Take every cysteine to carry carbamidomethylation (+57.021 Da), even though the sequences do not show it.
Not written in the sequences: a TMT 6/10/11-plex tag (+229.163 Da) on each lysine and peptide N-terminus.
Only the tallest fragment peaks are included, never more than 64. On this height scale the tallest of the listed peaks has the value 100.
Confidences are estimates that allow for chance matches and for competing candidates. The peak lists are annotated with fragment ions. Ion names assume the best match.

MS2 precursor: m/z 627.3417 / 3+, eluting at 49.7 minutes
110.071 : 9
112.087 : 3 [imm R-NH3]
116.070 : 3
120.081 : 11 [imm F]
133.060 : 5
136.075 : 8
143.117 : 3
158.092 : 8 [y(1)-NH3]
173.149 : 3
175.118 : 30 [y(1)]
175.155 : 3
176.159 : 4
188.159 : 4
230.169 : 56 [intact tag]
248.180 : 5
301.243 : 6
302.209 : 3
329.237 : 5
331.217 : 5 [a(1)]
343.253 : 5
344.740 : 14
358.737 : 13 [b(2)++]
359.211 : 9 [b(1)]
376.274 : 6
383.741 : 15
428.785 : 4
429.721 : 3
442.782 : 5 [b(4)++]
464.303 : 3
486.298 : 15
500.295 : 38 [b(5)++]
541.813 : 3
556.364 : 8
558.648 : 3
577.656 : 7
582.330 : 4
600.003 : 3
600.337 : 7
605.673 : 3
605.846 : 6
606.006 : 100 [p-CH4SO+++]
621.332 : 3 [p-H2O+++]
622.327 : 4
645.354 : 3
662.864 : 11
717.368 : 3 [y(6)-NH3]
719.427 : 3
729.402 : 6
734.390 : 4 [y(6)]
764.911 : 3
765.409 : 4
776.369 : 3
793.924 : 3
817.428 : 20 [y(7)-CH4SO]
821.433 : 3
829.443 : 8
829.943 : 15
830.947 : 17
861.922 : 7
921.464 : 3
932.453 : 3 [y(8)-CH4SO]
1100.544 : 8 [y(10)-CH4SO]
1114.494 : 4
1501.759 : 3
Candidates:
1) EKPADM[Oxidation]QNFGLR (confidence 99%)
Mods: oxidation on M6 | Chemical formula: C76[13C]8H136N20[15N]2O24S | Monoisotopic mass: 1879.0028 Da | Cleavages seen: 6 of 11 | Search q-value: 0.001 | Protein match: SWI/SNF complex subunit SMARCC2 (Smarcc2, Q6PDG5) | Residues: 567-578 | Order not fixed by the main ion series: P3-A4, Q7-L11

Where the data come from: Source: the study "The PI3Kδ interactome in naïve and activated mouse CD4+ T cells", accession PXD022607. Species: Mus musculus. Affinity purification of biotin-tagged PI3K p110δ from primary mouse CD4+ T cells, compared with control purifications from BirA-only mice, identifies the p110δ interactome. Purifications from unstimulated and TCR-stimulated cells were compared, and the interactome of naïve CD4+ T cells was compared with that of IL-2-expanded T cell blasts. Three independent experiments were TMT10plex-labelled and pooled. Conditions of this sample: material: CD4+ T cell blasts; extract: streptavidin affinity purification; mixed: p110δ-AviTag vs control pull-down, unstimulated vs TCR-stimulated. The peptides come from proteins digested with trypsin. For these measurements the instrument was Q Exactive Plus and fragmentation was done by HCD.